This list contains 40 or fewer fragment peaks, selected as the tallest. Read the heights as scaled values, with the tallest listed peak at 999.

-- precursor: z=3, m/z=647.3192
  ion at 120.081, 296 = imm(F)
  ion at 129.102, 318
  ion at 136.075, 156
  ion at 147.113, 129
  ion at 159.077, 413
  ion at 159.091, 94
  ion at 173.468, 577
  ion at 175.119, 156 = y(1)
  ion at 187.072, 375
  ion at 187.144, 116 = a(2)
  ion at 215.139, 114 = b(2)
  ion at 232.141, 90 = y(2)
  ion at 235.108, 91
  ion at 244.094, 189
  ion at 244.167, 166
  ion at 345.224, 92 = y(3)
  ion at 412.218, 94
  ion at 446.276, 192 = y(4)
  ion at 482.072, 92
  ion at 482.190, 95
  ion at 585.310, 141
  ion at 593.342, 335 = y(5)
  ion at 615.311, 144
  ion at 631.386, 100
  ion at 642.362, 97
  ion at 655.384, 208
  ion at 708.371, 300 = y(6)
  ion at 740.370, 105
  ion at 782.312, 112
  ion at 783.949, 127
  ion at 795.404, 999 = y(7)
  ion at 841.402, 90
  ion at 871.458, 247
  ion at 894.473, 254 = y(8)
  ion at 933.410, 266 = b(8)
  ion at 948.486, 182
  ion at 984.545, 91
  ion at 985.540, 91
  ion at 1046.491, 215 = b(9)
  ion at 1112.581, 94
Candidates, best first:
  ITNEKGEC[Carboxymethyl]IVSDFTIGR, 99%
Chemical formula: C82H134N22O30S
Monoisotopic mass: 1938.9357 Da
Bond coverage: 10 of 16
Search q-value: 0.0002
Protein: Nuclear pore complex protein Nup98-Nup96 (NUP98, P52948)
Protein's organism: Homo sapiens
Order taken from the database: I1-T2, N3-C8
Likely co-fragmented peptide: DAGEGLLAVQITDPEGKPK (3+), giving y(1) at 147.113, b(2) at 187.072, b(3) at 244.094, y(2) at 244.167, y(6) at 655.384, y(8) at 871.458, y(9) at 984.545

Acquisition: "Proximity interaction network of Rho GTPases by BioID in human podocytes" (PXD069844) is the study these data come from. The material is from Homo sapiens. The sample was digested using trypsin. Tandem mass spectra were obtained on Orbitrap Fusion.